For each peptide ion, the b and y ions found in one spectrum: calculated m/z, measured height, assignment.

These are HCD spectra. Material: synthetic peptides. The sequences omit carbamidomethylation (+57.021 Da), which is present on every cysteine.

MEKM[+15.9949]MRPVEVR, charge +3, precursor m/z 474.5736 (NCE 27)
175.119, 61 = y1
261.090, 182 = b2
274.187, 318 = y2
378.230, 30 = y6(2+)
389.185, 15 = b3
412.185, 91 = b6(2+)
443.750, 106 = y7(2+)
517.268, 257 = y8(2+)
574.767, 151 = b9(2+)
581.315, 999 = y9(2+)
599.351, 91 = y5
624.301, 15 = b10(2+)
645.836, 908 = y10(2+)

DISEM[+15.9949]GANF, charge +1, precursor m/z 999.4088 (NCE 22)
229.118, 20 = b2
280.129, 30 = y2
316.150, 20 = b3
408.188, 20 = y4
445.193, 120 = b4
555.223, 539 = y5
592.228, 450 = b5
649.250, 240 = b6
684.266, 300 = y6
720.287, 999 = b7
771.298, 659 = y7
834.330, 639 = b8
884.382, 10 = y8

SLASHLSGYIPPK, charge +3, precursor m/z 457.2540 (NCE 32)
147.113, 110 = y1
171.113, 10 = y3(2+)
201.123, 160 = b2
244.166, 340 = y2
341.218, 999 = y3
454.302, 30 = y4
496.251, 50 = b5
506.285, 120 = y9(2+)
549.801, 50 = y10(2+)
585.319, 130 = y11(2+)
609.336, 10 = b6
674.387, 30 = y6
753.389, 10 = b8
761.419, 120 = y7
874.503, 70 = y8
916.452, 30 = b9

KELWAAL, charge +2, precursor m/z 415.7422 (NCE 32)
132.102, 999 = y1
203.139, 370 = y2
258.145, 130 = b2
371.229, 150 = b3
557.308, 140 = b4
628.345, 559 = b5
699.382, 260 = b6

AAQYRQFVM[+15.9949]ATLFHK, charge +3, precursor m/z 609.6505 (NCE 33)
136.074, 360 = Y immonium
143.081, 619 = b2
147.113, 649 = y1
271.140, 260 = b3
284.172, 999 = y2
323.190, 40 = y5(2+)
358.708, 60 = y6(2+)
359.685, 120 = b6(2+)
431.240, 500 = y3
432.226, 290 = y7(2+)
433.219, 320 = b7(2+)
481.760, 70 = y8(2+)
482.754, 100 = b8(2+)
544.324, 310 = y4
590.305, 240 = b5
619.324, 50 = y10(2+)
645.372, 559 = y5
697.374, 270 = y11(2+)
716.409, 839 = y6
718.363, 629 = b6
778.906, 829 = y12(2+)
842.935, 709 = y13(2+)
863.444, 859 = y7
865.432, 959 = b7
878.454, 160 = y14(2+)
962.513, 130 = y8
964.500, 460 = b8
1109.581, 50 = y9

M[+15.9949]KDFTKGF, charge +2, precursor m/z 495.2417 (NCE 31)
166.086, 779 = y1
223.108, 859 = y2
276.138, 370 = b2
351.203, 579 = y3
384.191, 100 = b6(2+)
391.165, 360 = b3
412.702, 360 = b7(2+)
452.250, 340 = y4
538.233, 140 = b4
599.319, 539 = y5
639.281, 280 = b5
714.346, 999 = y6
767.376, 160 = b6
824.397, 100 = b7
842.441, 340 = y7

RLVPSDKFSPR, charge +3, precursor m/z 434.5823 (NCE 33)
175.119, 150 = y1
270.192, 110 = b2
272.172, 150 = y2
317.687, 70 = y5(2+)
359.204, 440 = y3
369.261, 639 = b3
375.201, 20 = y6(2+)
467.243, 50 = y8(2+)
472.272, 50 = b8(2+)
506.272, 999 = y4
515.788, 10 = b9(2+)
553.346, 130 = b5
634.367, 160 = y5
668.373, 460 = b6
749.394, 80 = y6
796.468, 50 = b7
836.426, 70 = y7
933.479, 30 = y8

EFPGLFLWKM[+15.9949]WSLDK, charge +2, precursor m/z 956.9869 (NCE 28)
147.113, 54 = y1
262.140, 91 = y2
277.118, 54 = b2
375.224, 36 = y3
431.193, 18 = b4
462.256, 54 = y4
544.277, 54 = b5
648.335, 36 = y5
685.352, 36 = y10(2+)
691.345, 54 = b6
795.371, 36 = y6
804.429, 54 = b7
818.931, 999 = y13(2+)
892.466, 54 = y14(2+)
923.466, 73 = y7
990.508, 36 = b8
1109.545, 127 = y8
1222.629, 91 = y9
1369.697, 91 = y10
1539.803, 36 = y12
1636.856, 54 = y13

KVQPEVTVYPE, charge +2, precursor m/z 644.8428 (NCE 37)
148.060, 30 = y1
245.113, 999 = y2
356.229, 50 = b3
408.177, 60 = y3
582.325, 20 = b5
681.393, 30 = b6
782.441, 50 = b7
881.509, 70 = b8
1044.572, 30 = b9

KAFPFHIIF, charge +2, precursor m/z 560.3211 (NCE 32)
166.086, 160 = y1
200.139, 60 = b2
279.170, 220 = y2
347.208, 90 = b3
364.698, 999 = b6(2+)
421.240, 380 = b7(2+)
477.782, 60 = b8(2+)
496.274, 30 = y8(2+)
529.313, 40 = y4
591.329, 310 = b5
676.382, 30 = y5
728.388, 679 = b6
773.434, 120 = y6
841.472, 310 = b7
920.503, 110 = y7
954.556, 30 = b8
991.540, 40 = y8

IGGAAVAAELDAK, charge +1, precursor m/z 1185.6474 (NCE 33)
147.113, 140 = y1
171.113, 90 = b2
218.150, 619 = y2
228.134, 100 = b3
299.171, 380 = b4
333.177, 470 = y3
370.208, 849 = b5
446.261, 629 = y4
469.277, 569 = b6
540.314, 509 = b7
575.304, 719 = y5
611.351, 350 = b8
646.341, 909 = y6
717.378, 999 = y7
740.394, 579 = b9
816.446, 340 = y8
853.478, 110 = b10
887.483, 150 = y9
968.505, 200 = b11
1015.542, 130 = y11
1039.542, 40 = b12
1072.563, 170 = y12

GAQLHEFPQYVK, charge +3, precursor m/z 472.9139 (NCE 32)
129.066, 599 = b2
147.113, 490 = y1
246.181, 260 = y2
257.124, 90 = b3
317.682, 310 = y5(2+)
318.659, 30 = b6(2+)
392.193, 10 = b7(2+)
409.245, 360 = y3
440.719, 60 = b8(2+)
507.267, 80 = b5
524.267, 719 = y8(2+)
537.303, 130 = y4
580.809, 210 = y9(2+)
634.356, 999 = y5
644.838, 60 = y10(2+)
680.356, 30 = y11(2+)
781.424, 340 = y6
783.378, 150 = b7
880.431, 80 = b8
910.467, 390 = y7
1008.490, 30 = b9
1047.526, 200 = y8